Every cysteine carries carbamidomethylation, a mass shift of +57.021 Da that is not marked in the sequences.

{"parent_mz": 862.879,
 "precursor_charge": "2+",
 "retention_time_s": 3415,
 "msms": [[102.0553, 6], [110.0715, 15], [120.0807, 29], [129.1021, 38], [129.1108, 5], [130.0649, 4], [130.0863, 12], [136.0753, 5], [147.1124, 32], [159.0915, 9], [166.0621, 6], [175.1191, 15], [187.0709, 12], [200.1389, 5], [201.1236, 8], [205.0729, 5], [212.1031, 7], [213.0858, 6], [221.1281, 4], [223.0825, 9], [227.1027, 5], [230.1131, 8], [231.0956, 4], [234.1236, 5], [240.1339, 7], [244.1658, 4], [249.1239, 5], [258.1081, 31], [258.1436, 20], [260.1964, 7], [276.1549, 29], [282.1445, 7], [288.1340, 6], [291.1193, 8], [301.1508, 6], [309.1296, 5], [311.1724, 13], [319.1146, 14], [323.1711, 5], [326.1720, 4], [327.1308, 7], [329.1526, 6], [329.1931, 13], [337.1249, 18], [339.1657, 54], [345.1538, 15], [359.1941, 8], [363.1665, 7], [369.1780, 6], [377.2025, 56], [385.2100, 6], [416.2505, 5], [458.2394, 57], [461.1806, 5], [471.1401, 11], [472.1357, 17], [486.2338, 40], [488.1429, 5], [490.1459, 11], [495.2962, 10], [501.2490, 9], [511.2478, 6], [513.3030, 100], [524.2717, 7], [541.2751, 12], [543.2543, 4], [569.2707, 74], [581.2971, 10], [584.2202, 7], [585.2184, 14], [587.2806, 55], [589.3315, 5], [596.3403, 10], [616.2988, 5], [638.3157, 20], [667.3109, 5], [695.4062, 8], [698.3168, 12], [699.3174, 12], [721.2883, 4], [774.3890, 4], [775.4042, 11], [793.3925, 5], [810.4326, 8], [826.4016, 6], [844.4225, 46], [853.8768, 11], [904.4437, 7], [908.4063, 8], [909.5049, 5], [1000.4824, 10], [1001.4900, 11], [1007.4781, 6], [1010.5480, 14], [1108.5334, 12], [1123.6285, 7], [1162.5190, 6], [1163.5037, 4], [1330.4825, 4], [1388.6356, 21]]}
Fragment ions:
175.1191 → y1
589.3315 → y5
775.4042 → y6
904.4437 → y7
1388.6356 → y11
166.0621 → b1
223.0825 → b2
337.1249 → b3
458.2394 → y4-H2O
205.0729 → b2-H2O
319.1146 → b3-H2O
309.1296 → a3
853.8768 → precursor-H2O++
102.0553 → imm. E
110.0715 → imm. H
159.0915 → imm. W
Possible peptides:
  [Formyl]-HGNPEEEEWLTAER (80%)
Observed mass: 1723.743 Da

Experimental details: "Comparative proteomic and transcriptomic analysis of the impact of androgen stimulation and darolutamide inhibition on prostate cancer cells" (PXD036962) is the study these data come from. This one is from Homo sapiens. Peptides were generated by digestion with trypsin. Fragmentation by HCD; spectra measured on Q Exactive Plus.